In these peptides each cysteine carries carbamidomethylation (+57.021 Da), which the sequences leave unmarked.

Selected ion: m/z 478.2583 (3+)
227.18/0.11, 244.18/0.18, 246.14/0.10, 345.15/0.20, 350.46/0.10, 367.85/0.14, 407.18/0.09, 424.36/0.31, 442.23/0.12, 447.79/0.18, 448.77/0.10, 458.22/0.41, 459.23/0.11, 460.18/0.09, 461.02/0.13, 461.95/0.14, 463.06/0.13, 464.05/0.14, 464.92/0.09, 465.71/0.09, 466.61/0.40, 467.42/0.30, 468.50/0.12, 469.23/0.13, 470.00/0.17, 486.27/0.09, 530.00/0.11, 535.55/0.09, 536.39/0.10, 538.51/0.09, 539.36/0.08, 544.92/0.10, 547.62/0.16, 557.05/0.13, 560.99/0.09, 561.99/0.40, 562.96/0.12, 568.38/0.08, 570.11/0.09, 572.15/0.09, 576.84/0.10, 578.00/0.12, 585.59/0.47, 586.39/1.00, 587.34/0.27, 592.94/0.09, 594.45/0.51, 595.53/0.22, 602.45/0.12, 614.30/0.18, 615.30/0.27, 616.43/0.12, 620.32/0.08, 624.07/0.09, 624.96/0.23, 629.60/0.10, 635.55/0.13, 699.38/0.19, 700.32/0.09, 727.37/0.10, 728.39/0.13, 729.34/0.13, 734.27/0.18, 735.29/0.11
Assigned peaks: y2 at 244.18 | b2 at 246.14 | b3 at 345.15 | y6++ at 350.46 | b6++ at 367.85 | y7++ at 407.18 | b7++ at 424.36 | y4 at 458.22 | y4 isotope at 459.23 | y9++ at 544.92 | y5 at 586.39 | y5 isotope at 587.34 | y10++ at 594.45 | b5 at 620.32 | y6 at 699.38 | y6 isotope at 700.32 | b6 at 734.27 | b6 isotope at 735.29
Interpretation: NMVQFNLQTLPK
ID confidence: 99%
Runners-up: none close
Mass error: -0.9 ppm; Backbone bonds with an ion: 7 of 11; Protein: Eukaryotic translation initiation factor 3 subunit D (Eif3d, O70194); Protein positions: 113-124; Organism: Mus musculus; Precursor neutral mass: 1431.753 Da; Residues whose order the peaks leave open: N1-M2, Q4-F5, T9-L10, P11-K12

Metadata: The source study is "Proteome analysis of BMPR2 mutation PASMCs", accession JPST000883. The analysed material came from Mus musculus. Recorded for this sample: material: pulmonary artery smooth muscle cells; genotype: BMPR2 mutant, PERK conditional knockout; treatment: hypoxia. Proteolytic enzyme: trypsin. Data acquired on Orbitrap Fusion ETD. Low-resolution MS/MS; allow 0.5 m/z on fragment masses.